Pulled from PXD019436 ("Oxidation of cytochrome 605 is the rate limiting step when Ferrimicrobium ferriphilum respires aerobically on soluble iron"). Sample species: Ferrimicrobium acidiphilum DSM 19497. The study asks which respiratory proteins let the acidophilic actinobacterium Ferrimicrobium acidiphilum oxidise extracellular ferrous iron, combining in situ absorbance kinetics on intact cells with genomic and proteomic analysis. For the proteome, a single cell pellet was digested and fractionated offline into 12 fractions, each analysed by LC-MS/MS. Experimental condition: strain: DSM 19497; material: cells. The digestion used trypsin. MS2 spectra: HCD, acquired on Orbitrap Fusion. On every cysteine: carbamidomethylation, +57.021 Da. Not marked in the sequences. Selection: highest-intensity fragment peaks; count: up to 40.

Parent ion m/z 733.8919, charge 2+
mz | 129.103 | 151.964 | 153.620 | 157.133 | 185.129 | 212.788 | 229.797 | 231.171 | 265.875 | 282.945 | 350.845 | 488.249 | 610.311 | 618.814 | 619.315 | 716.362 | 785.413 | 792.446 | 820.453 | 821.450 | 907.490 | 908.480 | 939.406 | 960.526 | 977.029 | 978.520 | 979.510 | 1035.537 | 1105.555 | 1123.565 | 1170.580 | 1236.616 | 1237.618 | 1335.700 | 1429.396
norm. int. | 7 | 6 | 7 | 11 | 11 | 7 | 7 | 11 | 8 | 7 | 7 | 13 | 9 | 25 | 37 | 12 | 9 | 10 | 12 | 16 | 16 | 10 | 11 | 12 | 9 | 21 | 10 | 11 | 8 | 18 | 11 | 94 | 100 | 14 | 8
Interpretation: ALLAAHGWSAGSGGVL, probability 90%
Modified residues: none | Intensity explained: 62% | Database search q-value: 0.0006 | Source protein: Bacterial extracellular solute-binding protein (FEAC_02050, A0A0D8FX36) | Protein positions: 407-422 | Neutral mass: 1465.769 Da | Cleavage: one end was not made by the enzyme | Stretches of unproven order: A1-L2, L3-W8, S12-G14
Peak annotations:
mz,ion
157.133,a2
185.129,b2
231.171,y2
618.814,b14 2+
619.315,b14 2+ M+1
820.453,b8
907.490,b9
978.520,b10
1035.537,b11
1236.616,b14
1237.618,b14 M+1
1335.700,b15